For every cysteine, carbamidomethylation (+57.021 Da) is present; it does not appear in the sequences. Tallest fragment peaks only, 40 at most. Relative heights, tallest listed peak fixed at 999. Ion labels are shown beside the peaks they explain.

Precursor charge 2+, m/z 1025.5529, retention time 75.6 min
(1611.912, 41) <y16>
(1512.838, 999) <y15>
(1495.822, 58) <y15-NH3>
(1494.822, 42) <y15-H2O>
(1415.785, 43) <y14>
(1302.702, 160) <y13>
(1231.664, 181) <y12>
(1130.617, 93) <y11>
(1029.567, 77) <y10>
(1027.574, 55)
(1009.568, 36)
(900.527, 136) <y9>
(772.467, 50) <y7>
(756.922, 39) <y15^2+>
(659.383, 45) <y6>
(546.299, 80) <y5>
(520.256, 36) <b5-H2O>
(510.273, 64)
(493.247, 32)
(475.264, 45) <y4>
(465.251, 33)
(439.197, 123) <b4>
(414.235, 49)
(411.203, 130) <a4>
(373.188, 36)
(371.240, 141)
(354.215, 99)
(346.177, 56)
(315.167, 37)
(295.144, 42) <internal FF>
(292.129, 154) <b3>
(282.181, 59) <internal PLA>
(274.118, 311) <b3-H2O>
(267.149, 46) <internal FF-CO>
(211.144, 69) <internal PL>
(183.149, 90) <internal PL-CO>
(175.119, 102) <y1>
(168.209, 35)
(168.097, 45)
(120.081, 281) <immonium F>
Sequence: GSFFVPLATTEGALIASVNR, probability 99%
Calculated monoisotopic mass: 2049.0895 Da
Matched intensity: 83%
Precursor neutral mass: 2049.091 Da
Residues whose order the peaks leave open: G1-F3, G12-A13, S17-N19

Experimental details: Digestion: trypsin. Peptides were fragmented with HCD and the spectra were recorded on Orbitrap Exploris 480.